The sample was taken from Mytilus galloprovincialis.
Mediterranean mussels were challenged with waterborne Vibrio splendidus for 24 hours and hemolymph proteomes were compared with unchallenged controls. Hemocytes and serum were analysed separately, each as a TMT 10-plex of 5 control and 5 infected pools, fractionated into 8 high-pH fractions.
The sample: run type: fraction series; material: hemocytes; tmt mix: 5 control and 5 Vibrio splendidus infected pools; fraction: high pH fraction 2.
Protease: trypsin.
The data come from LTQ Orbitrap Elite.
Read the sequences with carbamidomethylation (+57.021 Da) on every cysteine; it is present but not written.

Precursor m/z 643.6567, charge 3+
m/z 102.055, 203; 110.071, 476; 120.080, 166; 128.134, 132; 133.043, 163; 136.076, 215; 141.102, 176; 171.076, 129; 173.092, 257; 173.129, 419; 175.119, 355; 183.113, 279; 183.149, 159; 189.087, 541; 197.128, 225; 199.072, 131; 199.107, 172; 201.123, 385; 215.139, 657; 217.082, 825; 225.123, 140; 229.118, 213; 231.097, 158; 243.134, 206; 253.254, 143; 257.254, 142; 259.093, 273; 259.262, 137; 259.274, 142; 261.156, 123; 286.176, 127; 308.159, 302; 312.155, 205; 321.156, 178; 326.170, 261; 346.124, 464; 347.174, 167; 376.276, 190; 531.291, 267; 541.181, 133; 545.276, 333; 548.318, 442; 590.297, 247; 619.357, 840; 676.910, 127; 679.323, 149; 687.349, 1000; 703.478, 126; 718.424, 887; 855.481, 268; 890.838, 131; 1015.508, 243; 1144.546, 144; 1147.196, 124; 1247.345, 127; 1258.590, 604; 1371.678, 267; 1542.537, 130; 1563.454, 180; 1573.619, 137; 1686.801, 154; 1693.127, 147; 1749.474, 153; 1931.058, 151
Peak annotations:
- immonium E, 102.055
- immonium H, 110.071
- immonium C(cam), 133.043
- immonium Y, 136.076
- a2, 173.129
- y1, 175.119
- b2-H2O, 183.113
- b2, 201.123
- b3-H2O, 312.155
- y2-NH3, 321.156
- internal SEE, 346.124
- y4-NH3, 531.291
- internal NECH, 541.181
- y4, 548.318
- y5, 619.357
- y6, 718.424
- y7, 855.481
- y8, 1015.508
- y9, 1144.546
- y10, 1258.590
- y11, 1371.678
Likeliest peptide: ISEEVLNECHVAPIYR (prob. 0.99)
Modified residues: only the fixed ones
Molecular formula: C84H133N23O27S
Calculated monoisotopic mass: 1927.9462 Da
Precursor mass error: +1.1 ppm
Backbone bonds with an ion: 10 of 15
From protein: P-type domain-containing protein (MGAL_10B015220, A0A8B6D9K2)
Protein positions: 110-125
Species: Mytilus galloprovincialis
Neutral mass: 1927.948 Da
Order not shown by the fragments: I1-S2, E3-V5, P13-Y15